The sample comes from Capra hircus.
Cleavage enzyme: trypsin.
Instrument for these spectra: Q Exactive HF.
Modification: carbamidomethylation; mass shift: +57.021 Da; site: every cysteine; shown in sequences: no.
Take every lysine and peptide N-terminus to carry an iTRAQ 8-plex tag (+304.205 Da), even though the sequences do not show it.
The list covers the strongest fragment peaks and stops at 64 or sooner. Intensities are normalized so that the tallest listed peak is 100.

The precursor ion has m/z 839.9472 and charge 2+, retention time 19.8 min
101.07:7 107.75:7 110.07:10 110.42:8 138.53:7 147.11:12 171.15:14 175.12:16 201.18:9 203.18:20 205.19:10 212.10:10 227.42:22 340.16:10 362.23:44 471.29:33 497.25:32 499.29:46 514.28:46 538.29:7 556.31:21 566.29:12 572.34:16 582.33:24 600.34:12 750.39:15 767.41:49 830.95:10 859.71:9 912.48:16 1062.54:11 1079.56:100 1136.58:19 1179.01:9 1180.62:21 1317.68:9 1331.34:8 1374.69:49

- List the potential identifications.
  GHTPSQPGVPNQR, 0.99

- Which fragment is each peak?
  y10 at 1079.56, y7 at 767.41, y4 at 514.28, b2 at 499.29, b1 at 362.23, a2 at 471.29, y4-NH3 at 497.25, b3-H2O at 582.33, y11 at 1180.62, b6 at 912.48, y1 at 175.12, a3 at 572.34, y7-NH3 at 750.39, b3 at 600.34, int PSQPGV at 566.29, y10-NH3 at 1062.54, p-H2O++ at 830.95, imm H at 110.07, int PNQ at 340.16, int PN at 212.10, y12 at 1317.68, imm Q at 101.07

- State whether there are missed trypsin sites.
  Zero.